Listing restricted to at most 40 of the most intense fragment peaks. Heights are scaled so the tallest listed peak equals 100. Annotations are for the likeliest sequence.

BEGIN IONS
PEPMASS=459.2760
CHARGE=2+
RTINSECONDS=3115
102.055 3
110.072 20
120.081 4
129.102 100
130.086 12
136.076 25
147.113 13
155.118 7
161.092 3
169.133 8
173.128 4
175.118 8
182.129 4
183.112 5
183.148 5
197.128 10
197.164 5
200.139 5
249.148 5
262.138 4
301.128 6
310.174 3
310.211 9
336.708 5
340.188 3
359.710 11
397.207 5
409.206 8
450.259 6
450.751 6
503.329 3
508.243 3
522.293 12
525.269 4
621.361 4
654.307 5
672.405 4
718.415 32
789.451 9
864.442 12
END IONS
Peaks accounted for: 147.113 -> y1; 262.138 -> y2; 409.206 -> y3; 522.293 -> y4; 621.361 -> y5; 718.415 -> y6; 359.710 -> y6++; 789.451 -> y7; 200.139 -> b2; 129.102 -> y1-H2O; 130.086 -> y1-NH3; 182.129 -> b2-H2O; 183.112 -> b2-NH3; 310.211 -> internal PVL; 120.081 -> imm F
Peptide call: KAPVLFS[+27.9949]K, 90%
Chemical formula: C44H72N10O11
Calculated monoisotopic mass: 916.5382 Da
Bonds covered: 7 of 7
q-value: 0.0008
From protein: NAD(P) transhydrogenase, mitochondrial (Nnt, Q61941)
Measured neutral mass: 916.537 Da
Residues whose order the peaks leave open: none

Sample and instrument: Sample source (organism): Mus musculus. Sample conditions: genotype: wild type; material: heart; extract: integral membrane fraction (carbonate-extracted); time: adult. Protein digestion was performed with trypsin.